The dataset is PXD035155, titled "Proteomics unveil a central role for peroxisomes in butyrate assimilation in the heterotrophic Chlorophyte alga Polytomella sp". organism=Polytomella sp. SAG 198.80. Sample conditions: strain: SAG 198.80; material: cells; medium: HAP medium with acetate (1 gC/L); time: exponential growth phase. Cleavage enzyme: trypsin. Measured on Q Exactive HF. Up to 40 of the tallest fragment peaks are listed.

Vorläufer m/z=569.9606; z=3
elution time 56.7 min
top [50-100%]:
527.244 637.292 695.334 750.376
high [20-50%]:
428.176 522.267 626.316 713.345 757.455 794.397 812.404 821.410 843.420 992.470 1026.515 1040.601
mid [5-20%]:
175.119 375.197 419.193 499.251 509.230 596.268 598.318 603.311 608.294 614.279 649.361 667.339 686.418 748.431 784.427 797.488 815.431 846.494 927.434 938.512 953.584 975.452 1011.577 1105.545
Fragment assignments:
- y1 +R, 175.119
- y3 +AE, 375.197
- y4 +F, 522.267
- y5 +D, 637.292
- y6 +I, 750.376
- y7 +A, 821.410
- y9 +GN, 992.470
- y10 +L, 1105.545
- b6, 603.311
- y9-NH3, 975.452
- int AAFE, 419.193
Likeliest peptide: LAAFEALGNAIDFAER
ID confidence: very strong
PTMs: none | Molecular formula: C77H118N20O24 | Theoretical neutral mass: 1706.8628 Da | Intensity explained: 32% | Cleavages seen: 8 of 15 | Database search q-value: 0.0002 | Measured neutral mass: 1706.860 Da | Stretches of unproven order: L1-A6, G8-N9, A14-E15